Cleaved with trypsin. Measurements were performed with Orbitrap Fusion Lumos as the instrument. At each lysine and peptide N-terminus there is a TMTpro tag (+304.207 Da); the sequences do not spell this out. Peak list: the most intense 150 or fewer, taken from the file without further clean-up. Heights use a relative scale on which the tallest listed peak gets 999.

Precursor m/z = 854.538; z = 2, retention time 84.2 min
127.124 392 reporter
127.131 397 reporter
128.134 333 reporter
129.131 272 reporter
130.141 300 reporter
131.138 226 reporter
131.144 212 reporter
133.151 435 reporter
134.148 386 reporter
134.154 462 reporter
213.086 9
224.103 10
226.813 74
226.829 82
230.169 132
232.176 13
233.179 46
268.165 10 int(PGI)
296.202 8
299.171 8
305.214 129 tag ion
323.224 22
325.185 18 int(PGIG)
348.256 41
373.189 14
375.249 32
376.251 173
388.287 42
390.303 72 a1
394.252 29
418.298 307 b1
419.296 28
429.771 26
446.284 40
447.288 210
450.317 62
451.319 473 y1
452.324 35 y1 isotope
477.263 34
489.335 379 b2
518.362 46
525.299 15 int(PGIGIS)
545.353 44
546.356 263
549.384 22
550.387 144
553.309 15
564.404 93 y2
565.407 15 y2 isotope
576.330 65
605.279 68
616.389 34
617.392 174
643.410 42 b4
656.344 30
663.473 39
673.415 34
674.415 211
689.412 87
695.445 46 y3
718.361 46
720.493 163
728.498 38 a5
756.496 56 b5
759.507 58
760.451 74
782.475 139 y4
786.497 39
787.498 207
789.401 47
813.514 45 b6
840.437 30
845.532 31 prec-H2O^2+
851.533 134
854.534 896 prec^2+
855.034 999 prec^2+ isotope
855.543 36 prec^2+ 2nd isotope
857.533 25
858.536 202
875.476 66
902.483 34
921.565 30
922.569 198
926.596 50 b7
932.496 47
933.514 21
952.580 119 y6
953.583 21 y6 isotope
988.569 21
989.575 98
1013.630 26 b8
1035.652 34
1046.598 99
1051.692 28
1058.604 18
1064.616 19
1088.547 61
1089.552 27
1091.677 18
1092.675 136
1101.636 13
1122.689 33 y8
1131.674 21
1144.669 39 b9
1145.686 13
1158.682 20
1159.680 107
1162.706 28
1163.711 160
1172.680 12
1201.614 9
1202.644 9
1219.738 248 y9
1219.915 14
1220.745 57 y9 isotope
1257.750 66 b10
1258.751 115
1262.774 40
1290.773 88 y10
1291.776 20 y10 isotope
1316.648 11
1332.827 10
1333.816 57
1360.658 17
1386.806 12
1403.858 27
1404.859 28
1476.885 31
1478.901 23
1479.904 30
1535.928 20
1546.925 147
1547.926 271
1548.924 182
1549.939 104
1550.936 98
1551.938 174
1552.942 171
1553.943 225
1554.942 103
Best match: LAPGIGISMIK
Confidence: 0.99
PTMs: only the fixed ones
Elemental formula: C66[13C]14H140N14[15N]4O19S
Monoisotopic mass: 1707.0614 Da
Share of listed intensity explained: 55%
Backbone bonds with an ion: 10 of 10
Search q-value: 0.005
Protein match: Outer membrane protein beta-barrel domain-containing protein (Bd3340, Q6MI35)
Location: 95-105
Organism: Bdellovibrio bacteriovorus
Neutral mass: 1707.061 Da